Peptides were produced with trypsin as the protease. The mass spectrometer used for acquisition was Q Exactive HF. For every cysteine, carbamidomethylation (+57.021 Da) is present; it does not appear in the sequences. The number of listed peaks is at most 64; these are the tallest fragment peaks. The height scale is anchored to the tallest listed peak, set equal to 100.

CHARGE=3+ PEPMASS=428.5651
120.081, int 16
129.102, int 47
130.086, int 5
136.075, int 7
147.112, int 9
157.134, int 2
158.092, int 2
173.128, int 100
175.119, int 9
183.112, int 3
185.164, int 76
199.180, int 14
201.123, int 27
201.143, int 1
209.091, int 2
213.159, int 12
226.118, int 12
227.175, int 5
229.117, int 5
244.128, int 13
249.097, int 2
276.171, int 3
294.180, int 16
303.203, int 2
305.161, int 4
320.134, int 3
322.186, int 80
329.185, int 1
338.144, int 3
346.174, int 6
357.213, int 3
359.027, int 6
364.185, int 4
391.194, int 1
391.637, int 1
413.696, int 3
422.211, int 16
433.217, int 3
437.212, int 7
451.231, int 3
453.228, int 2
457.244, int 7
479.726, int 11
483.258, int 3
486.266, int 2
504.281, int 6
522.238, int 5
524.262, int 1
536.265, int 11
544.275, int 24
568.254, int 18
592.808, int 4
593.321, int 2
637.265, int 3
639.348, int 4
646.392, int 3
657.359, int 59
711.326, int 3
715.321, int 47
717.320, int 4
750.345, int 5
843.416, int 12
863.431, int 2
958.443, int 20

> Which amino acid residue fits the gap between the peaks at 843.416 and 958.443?
The residue mass of aspartate (D) is 115.027, which matches the gap of 115.027.

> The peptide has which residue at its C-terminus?
Arginine (R).

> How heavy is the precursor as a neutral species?
Result 1282.673 Da; calc: (m/z − 1.00728) × 3.

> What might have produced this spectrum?
VIIDKFMDFR
P(correct): 0.99

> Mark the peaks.
120.081 imm(F) | 158.092 y1-17 | 175.119 y1 | 185.164 a2 | 199.180 int(II-28) | 201.123 int(ID-28) | 213.159 b2 | 227.175 int(II) | 229.117 int(ID) | 244.128 int(DK) | 276.171 int(KF) | 305.161 y2-17 | 322.186 y2 | 357.213 int(IDK) | 391.194 int(DKF) | 413.696 y6-17^2 | 422.211 y6^2 | 437.212 y3 | 479.726 y7^2 | 504.281 int(IDKF) | 522.238 int(DKFM) | 536.265 y8^2 | 568.254 y4 | 592.808 y9^2 | 715.321 y5 | 843.416 y6 | 958.443 y7

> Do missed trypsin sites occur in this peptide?
n = 1; after K5.

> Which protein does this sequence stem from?
N-acyl-aliphatic-L-amino acid amidohydrolase (A0A7M7R4K2), residues 222 to 231.

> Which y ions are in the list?
y1, y2, y3, y4, y5, y6, y7, y8 and y9.